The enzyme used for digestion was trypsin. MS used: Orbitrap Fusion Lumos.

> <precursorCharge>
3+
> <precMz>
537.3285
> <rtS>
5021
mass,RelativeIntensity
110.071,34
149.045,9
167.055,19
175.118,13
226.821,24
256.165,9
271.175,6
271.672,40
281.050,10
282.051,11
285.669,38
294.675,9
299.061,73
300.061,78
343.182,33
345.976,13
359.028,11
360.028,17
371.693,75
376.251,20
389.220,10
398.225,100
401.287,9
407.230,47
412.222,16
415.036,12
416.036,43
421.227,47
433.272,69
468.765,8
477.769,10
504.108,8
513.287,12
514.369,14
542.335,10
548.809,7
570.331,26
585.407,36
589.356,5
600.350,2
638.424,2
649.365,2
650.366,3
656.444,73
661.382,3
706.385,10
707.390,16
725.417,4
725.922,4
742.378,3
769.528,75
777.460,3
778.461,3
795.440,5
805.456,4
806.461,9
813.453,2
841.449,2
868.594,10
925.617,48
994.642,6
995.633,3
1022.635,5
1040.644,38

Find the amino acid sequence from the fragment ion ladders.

A precursor at m/z 537.3285 with charge 3+ means a neutral mass of 1608.964 Da.

y ions, from the C-terminus, starting at water plus a proton (19.018):
y1 175.118: +156.100 = R
y3 401.287: +226.169 = tentatively L/I + L/I
y4 514.369: +113.082 = L/I
y5 585.407: +71.038 = A
y6 656.444: +71.037 = A
y7 769.528: +113.084 = L/I
y8 868.594: +99.066 = V
y9 925.617: +57.023 = G
y10 1040.644: +115.027 = tentatively D
The last y ion falls 569.33 short of MH+, which corresponds to tentatively H + Q, after taking off the terminal +304.21, order unknown

b-ion ladder, read starting at the N-terminus, from a single proton (1.007):
b1 376.251: +375.244 = A with the terminal +304.21
b2 433.272: +57.021 = G
b3 570.331: +137.059 = H
b5 742.378: +172.047 = tentatively D + G, order unknown
b6 841.449: +99.071 = V

The steps fix [+304.2071]-AGH<gap 115.027>GVLAAL<gap 226.169>R, where a mass stands for residues that they leave open. I and L are not distinguished.

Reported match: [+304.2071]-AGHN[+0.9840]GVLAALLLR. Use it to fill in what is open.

The gap of 115.027 is N[+0.9840], calculated 115.027.
The gap of 226.169 is LL, calculated 226.168.
Peptide mass: 1608.964 Da (calculated).

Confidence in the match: 0.99
Peak identities: H immonium = 110.071; y1 = 175.118; int(LAA) = 256.165; y2-NH3 = 271.175; b3++ = 285.669; b4++ = 343.182; b5++ = 371.693; b1 = 376.251; y3 = 401.287; b6-H2O++ = 412.222; b6++ = 421.227; b2 = 433.272; b7-H2O++ = 468.765; b7++ = 477.769; b8++ = 513.287; y4 = 514.369; a3 = 542.335; b9++ = 548.809; b3 = 570.331; y5 = 585.407; y11++ = 589.356; y6 = 656.444; b5 = 742.378; y7 = 769.528; a6 = 813.453; b6 = 841.449; y8 = 868.594; y9 = 925.617; y10 = 1040.644